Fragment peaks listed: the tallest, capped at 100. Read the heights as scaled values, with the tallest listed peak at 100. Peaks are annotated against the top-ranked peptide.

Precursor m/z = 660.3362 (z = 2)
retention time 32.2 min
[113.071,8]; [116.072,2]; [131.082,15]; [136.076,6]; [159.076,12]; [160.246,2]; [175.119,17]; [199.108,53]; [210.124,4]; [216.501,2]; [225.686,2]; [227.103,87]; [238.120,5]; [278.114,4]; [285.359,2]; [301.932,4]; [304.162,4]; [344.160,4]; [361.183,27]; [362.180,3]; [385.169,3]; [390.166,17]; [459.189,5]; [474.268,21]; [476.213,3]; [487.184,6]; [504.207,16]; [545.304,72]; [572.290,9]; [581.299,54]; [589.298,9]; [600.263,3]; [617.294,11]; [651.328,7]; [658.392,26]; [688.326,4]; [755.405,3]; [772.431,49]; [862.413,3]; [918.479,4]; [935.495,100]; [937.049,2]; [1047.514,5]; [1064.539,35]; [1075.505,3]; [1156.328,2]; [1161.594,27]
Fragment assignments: y_8 (935.495) | internal-PE (227.103) | y_5 (545.304) | y_10 2+ (581.299) | internal-TP (199.108) | y_7 (772.431) | y_9 (1064.539) | y_10 (1161.594) | y_3 (361.183) | y_6 (658.392) | y_4 (474.268) | y_1 (175.119) | internal-PEY (390.166) | internal-PEYN (504.207) | a_2 (131.082) | b_2 (159.076) | internal-PEYNI (617.294) | y_10-H2O 2+ (572.290) | precursor-H2O 2+ (651.328) | imm. Y (136.076) | b_3-H2O (238.120) | y_9-NH3 (1047.514) | internal-PEYNIA (688.326) | y_3-NH3 (344.160) | internal-YN (278.114) | y_2 (304.162) | b_4 (385.169) | y_7-NH3 (755.405)
Rank 1: GTPEYNIALGER
Confidence: firm, 99%
Runners-up: nothing close
PTMs: none
Elemental formula: C57H90N16O20
Theoretical neutral mass: 1318.6517 Da
Explained intensity: 91%
Bond coverage: 10 of 11
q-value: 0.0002
Order taken from the database: G1-T2

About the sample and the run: The digestion used trypsin. The mass spectrometer used was Q Exactive, with HCD as the fragmentation method.